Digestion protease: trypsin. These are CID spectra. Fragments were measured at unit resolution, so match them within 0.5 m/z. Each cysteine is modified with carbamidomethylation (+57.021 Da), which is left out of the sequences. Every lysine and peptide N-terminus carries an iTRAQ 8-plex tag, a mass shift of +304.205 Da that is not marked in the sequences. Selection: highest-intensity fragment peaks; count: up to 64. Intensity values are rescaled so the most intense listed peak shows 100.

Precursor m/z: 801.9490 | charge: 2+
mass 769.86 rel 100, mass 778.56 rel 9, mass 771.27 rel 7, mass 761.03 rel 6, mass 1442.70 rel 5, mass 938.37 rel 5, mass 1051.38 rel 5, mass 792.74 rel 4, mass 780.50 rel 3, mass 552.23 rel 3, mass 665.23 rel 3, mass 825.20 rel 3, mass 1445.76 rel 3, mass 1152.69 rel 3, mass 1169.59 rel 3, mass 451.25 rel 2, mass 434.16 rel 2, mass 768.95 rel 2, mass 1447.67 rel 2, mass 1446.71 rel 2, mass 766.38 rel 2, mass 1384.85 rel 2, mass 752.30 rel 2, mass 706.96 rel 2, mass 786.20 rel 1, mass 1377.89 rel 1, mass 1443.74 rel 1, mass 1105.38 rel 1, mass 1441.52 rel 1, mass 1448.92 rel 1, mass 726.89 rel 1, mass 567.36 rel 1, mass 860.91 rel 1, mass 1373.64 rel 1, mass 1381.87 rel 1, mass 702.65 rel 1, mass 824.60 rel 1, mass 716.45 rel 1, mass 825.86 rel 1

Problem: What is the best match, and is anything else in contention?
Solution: EEM(+15.99)DLITK
Estimated confidence: 0.99

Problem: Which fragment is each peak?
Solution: [(451.25, "y1"), (552.23, "y2"), (665.23, "y3"), (778.56, "y4"), (792.74, "prec-H2O++"), (825.20, "b4"), (938.37, "b5"), (1051.38, "b6"), (1169.59, "y7")]

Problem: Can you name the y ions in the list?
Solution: y1, y2, y3, y4 and y7.

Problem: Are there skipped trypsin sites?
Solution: Missed cleavages: none.

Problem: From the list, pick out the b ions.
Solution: b4, b5 and b6.